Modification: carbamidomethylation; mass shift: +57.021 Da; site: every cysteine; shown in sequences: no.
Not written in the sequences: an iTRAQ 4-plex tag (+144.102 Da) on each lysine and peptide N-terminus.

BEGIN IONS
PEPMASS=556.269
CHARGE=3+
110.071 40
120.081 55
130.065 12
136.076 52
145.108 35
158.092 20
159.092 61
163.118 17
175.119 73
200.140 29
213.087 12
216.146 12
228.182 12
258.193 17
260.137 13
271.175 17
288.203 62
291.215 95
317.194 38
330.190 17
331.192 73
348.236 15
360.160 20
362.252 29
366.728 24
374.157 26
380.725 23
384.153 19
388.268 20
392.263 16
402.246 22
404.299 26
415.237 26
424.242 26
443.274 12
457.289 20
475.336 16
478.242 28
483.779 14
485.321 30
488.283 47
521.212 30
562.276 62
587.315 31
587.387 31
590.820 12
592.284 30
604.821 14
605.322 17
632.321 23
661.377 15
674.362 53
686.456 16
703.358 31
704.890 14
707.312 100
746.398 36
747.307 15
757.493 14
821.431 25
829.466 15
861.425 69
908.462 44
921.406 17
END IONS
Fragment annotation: {"y1": 175.119, "y2": 288.203, "y3": 402.246, "y4": 562.276, "y6": 746.398, "y7": 861.425, "b1": 216.146, "b3": 478.242, "b4": 592.284, "b5": 707.312, "b7": 921.406, "y1-NH3": 158.092, "y2-NH3": 271.175, "immonium F": 120.081, "whole tag": 145.108}
Leading candidate: AFDNDVDALCNLR [99%]
Modified residues: only the fixed ones
Backbone bonds with an ion: 10 of 12
Organism: Mus musculus
Measured neutral mass: 1665.785 Da

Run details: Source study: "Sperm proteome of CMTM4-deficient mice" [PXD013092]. Taxonomy: Mus musculus. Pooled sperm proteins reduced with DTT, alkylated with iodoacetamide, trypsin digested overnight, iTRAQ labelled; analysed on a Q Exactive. The sample: material: sperm; itraq mix: Cmtm4 knockout and wild type. Digested with trypsin. Recorded on Q Exactive.